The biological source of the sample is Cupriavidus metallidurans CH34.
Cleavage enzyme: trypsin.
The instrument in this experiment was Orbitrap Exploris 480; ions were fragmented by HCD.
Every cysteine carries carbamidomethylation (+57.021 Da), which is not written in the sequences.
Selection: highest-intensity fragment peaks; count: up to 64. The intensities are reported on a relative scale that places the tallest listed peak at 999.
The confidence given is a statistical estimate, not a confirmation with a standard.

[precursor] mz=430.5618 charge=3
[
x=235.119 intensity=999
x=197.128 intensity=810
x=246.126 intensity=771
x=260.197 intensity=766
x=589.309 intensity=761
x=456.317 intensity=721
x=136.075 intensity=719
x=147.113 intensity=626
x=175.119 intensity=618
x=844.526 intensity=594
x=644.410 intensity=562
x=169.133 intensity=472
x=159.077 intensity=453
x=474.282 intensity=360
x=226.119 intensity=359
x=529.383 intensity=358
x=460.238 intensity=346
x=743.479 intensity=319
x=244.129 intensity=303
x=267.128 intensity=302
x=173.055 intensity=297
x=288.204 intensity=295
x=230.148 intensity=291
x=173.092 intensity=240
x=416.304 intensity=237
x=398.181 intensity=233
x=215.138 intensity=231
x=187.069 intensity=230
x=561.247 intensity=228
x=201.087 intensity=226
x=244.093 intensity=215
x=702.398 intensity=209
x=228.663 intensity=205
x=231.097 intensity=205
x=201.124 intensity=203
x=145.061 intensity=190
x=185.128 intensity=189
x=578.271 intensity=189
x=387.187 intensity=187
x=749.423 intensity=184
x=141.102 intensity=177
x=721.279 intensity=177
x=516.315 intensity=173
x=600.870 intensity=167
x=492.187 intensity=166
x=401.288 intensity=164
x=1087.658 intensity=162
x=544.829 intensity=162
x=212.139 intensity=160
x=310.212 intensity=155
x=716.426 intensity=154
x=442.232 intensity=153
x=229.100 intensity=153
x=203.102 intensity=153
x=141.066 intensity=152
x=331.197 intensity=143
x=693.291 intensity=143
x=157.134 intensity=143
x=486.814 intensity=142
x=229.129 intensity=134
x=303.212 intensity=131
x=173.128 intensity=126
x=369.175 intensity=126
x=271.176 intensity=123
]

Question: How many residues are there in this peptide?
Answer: 10 residues.

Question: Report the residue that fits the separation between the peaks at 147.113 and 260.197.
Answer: A residue mass of 113.084, that of leucine or isoleucine (L/I), matches the observed gap of 113.084.

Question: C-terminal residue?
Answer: Lysine, i.e. K.

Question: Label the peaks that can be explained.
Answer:
mz,ion
147.113,y1 +K
260.197,y2 +L
456.317,y4 +PV
228.663,y4++
235.119,b2 +PH
398.181,b3 +Y
561.247,b4 +Y
721.279,b5 +C
310.212,int. LPV
136.075,imm Y

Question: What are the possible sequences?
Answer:
- PHYYCLPVLK | 99%

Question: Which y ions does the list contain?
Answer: y1, y2 and y4.

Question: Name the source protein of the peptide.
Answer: Dihydroorotase (pyrC, Q1LRD4), residues 215 to 224.

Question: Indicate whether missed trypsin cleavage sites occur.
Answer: No missed sites.